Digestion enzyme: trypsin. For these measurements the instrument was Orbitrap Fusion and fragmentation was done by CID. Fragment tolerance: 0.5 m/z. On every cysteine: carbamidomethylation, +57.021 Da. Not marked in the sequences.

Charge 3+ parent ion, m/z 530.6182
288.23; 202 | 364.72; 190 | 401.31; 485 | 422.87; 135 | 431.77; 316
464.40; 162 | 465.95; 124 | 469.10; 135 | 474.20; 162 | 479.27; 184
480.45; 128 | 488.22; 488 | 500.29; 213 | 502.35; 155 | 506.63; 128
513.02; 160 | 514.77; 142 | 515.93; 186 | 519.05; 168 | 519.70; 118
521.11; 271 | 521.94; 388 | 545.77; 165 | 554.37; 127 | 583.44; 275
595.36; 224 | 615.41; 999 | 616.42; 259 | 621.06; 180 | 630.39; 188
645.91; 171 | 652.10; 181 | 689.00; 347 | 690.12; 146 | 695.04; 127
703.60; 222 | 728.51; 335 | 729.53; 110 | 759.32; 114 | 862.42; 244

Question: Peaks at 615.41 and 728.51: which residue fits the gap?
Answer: The spacing of 113.10 matches leucine or isoleucine (L/I), whose residue mass is 113.08.

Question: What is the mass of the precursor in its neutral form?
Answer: The value is 1588.833 Da, the product of (m/z − 1.00728) and 3.

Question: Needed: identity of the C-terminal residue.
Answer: R (arginine).

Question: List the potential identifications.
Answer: MKEEGDTAIDVLLR - 0.99

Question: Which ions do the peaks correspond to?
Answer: 288.23 is y2 | 364.72 is y6(2+) | 401.31 is y3 | 422.87 is b8-H2O(2+) | 431.77 is b8(2+) | 479.27 is b9-H2O(2+) | 488.22 is b9(2+) | 500.29 is y4 or b4-H2O | 545.77 is b10(2+) | 595.36 is b11(2+) | 615.41 is y5 | 616.42 is y5 iso1 | 652.10 is b12(2+) | 728.51 is y6 | 729.53 is y6 iso1 | 862.42 is b8

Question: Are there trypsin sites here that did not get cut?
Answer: n = 1; after K2.